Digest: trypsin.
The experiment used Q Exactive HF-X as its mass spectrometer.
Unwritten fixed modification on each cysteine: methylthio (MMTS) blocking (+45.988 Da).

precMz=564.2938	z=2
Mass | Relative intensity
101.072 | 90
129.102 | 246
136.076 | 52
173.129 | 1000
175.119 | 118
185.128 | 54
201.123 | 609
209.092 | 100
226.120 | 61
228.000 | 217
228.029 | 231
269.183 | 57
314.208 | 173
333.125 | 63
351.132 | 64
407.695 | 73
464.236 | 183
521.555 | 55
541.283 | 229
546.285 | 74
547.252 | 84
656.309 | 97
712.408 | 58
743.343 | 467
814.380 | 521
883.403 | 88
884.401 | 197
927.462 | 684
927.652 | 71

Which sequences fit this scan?
TVLASDTHQR
Conf.: 0.99

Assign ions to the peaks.
imm(Q) at 101.072, a2 at 173.129, y1 at 175.119, int(LA) at 185.128, b2 at 201.123, b3 at 314.208, y7^2 at 407.695, y8^2 at 464.236, y4 at 541.283, y5 at 656.309, y6 at 743.343, y7 at 814.380, y8 at 927.462

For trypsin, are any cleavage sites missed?
No, none.

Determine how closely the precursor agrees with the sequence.
Compared with the calculated m/z (564.2938), the error amounts to 0.0 ppm.